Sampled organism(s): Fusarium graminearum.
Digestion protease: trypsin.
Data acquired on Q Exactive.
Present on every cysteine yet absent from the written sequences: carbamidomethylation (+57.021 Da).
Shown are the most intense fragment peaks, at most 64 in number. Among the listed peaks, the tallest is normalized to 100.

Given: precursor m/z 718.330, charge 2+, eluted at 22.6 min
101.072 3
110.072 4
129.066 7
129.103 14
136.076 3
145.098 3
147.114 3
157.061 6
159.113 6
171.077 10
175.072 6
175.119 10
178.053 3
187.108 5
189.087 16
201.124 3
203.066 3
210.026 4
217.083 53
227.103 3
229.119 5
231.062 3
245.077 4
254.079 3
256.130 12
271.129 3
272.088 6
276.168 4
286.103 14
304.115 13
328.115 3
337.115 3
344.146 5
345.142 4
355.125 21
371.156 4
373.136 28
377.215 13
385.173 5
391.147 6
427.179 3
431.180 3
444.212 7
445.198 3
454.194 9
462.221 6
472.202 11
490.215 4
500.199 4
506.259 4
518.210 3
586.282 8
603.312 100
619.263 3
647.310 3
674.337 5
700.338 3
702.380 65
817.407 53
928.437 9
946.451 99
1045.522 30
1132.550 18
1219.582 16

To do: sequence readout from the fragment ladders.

Charge 2+ and m/z 718.330 put the neutral mass of the precursor at 1434.645 Da.

Reading from the C-terminal end, the y series starts at water plus a proton (19.018):
y1 175.119: +156.101 = R
y2 276.168: +101.049 = T
y3 377.215: +101.047 = T
y4 506.259: +129.044 = E
y5 603.312: +97.053 = P
y6 702.380: +99.068 = V
y7 817.407: +115.027 = D
y8 946.451: +129.044 = E
y9 1045.522: +99.071 = V
y10 1132.550: +87.028 = S
y11 1219.582: +87.032 = S
Step from the last y ion to MH+: 216.07 = maybe D + T, or E + S; order not shown

We read the b series from the N-terminus, starting from a proton (1.007):
b2 217.083: +216.076 = maybe D + T, or E + S; order not shown
b3 304.115: +87.032 = S
b4 391.147: +87.032 = S
b5 490.215: +99.068 = V
b6 619.263: +129.048 = E

Together the steps give [gap 216.076]SSVEDVPETTR, with each open stretch written as its mass.

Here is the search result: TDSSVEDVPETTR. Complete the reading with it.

216.076: TD, 216.075 by calculation
Peptide mass: 1434.647 Da (calculated).

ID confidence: 0.99
Fragment matches: 157.061 (SS-H2O internal); 159.113 (SV-CO internal); 175.072 (SS internal); 175.119 (y1); 187.108 (SV internal); 189.087 (a2); 201.124 (VE-CO internal); 203.066 (DS internal); 217.083 (b2); 227.103 (PE internal); 229.119 (VE internal); 245.077 (ED internal); 276.168 (y2); 286.103 (b3-H2O); 304.115 (b3); 344.146 (VED internal); 373.136 (b4-H2O); 377.215 (y3); 391.147 (b4); 431.180 (SVED internal); 462.221 (a5); 472.202 (b5-H2O); 490.215 (b5); 506.259 (y4); 586.282 (y5-NH3); 603.312 (y5); 619.263 (b6); 702.380 (y6); 817.407 (y7); 928.437 (y8-H2O); 946.451 (y8); 1045.522 (y9); 1132.550 (y10); 1219.582 (y11)